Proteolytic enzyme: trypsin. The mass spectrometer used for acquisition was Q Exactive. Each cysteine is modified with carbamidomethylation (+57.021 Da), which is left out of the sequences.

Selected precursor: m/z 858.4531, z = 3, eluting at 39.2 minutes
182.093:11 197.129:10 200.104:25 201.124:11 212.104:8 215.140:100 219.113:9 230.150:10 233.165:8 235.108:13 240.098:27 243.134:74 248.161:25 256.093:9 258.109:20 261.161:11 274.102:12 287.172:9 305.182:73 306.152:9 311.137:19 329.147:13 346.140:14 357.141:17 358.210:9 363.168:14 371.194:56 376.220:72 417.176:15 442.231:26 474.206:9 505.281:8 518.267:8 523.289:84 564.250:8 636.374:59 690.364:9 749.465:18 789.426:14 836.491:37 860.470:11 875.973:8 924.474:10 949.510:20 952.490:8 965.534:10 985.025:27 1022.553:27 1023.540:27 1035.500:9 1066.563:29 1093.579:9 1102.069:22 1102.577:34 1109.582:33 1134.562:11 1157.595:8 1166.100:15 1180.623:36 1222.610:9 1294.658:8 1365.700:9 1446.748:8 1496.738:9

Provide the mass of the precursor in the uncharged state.
2572.337 Da, found by subtracting 1.00728 from the m/z and multiplying the difference by 3.

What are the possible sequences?
  LEQAYAFVRDTVASGESILFAGTK (0.99)

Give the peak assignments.
y2 (248.161); y3 (305.182); y4 (376.220); y5 (523.289); y6 (636.374); y7 (749.465); y8 (836.491); y9 (965.534); y10 (1022.553); y11 (1109.582); y12 (1180.623); y17^2 (875.973); y18^2 (949.510); y19^2 (985.025); y20^2 (1066.563); y21^2 (1102.069); y22^2 (1166.100); b2 (243.134); b3 (371.194); b4 (442.231); b11 (1294.658); y2-H2O (230.150); y3-H2O (287.172); y4-H2O (358.210); y5-H2O (505.281); y22-NH3^2 (1157.595); b13-H2O (1446.748); a2 (215.140); QA internal (200.104); TV internal (201.124); AF internal (219.113); LF-CO internal (233.165); AY internal (235.108); EQ-H2O internal (240.098); SGE-H2O internal (256.093); EQ internal (258.109); LF internal (261.161); SGE internal (274.102); EQA-H2O internal (311.137); EQA internal (329.147); QAY internal (363.168); y21^2 iso1 (1102.577)